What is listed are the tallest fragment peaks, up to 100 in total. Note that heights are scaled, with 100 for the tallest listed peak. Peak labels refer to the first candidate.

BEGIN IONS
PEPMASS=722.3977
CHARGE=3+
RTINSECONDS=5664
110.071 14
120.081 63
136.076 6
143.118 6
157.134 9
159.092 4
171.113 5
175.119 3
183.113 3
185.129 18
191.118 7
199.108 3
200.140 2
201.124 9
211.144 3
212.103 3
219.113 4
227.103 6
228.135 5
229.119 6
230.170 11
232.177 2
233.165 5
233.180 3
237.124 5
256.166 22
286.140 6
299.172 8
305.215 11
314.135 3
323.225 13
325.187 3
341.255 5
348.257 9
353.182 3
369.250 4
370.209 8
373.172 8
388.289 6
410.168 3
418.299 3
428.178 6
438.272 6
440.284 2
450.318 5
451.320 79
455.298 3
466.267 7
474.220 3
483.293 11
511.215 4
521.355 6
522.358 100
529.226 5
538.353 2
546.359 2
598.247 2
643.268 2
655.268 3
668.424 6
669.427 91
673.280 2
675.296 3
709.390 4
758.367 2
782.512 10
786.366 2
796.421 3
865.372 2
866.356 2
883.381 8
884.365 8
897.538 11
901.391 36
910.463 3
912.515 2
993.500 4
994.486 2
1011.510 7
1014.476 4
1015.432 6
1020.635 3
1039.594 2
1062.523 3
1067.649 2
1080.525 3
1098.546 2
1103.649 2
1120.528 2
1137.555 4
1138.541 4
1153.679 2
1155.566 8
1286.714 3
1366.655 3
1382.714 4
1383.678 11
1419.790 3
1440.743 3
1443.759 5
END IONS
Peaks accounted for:
y1: 451.320
y2: 522.358
y3: 669.427
y4: 782.512
y5: 897.538
y7: 1067.649
b2: 185.129
b3: 256.166
b4: 369.250
b5: 483.293
b7: 709.390
b8: 796.421
b9: 910.463
b10: 1011.510
b11: 1098.546
b12: 1155.566
b14: 1383.678
b5-NH3: 466.267
b10-H2O: 993.500
b10-NH3: 994.486
b11-H2O: 1080.525
b12-H2O: 1137.555
b12-NH3: 1138.541
b14-NH3: 1366.655
a2: 157.134
a4: 341.255
a5: 455.298
internal GL-CO: 143.118
internal GL: 171.113
internal FA-CO: 191.118
internal PE-CO: 199.108
internal LN-CO: 200.140
internal LD-CO: 201.124
internal NP: 212.103
internal FA: 219.113
internal PE: 227.103
internal LN: 228.135
internal LD: 229.119
internal GLD: 286.140
internal ALN: 299.172
internal PES: 314.135
internal LNP: 325.187
internal AALN: 370.209
internal SGLD: 373.172
internal NPES: 428.178
internal PESNT: 529.226
imm. F: 120.081
whole tag: 305.215
First choice: LAALNPESNTSGLDIFAK[+304.2071]
Est. probability: 99%
Modified residues: a TMTpro tag on K18
Chemical formula: C90[13C]7H158N22[15N]2O31
Theoretical neutral mass: 2164.1700 Da
Error: +0.6 ppm
Intensity explained: 71%
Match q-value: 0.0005

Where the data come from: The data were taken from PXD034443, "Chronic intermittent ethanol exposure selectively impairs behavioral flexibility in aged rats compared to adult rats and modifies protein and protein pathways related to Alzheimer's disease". Sample: Rattus norvegicus. Conditions of this sample: material: hippocampus; time: young adult (8 weeks old at start); tmt mix: ethanol gavage and water gavage rats; fraction: 2. Peptides were generated by digestion with trypsin. Data acquired on Q Exactive HF.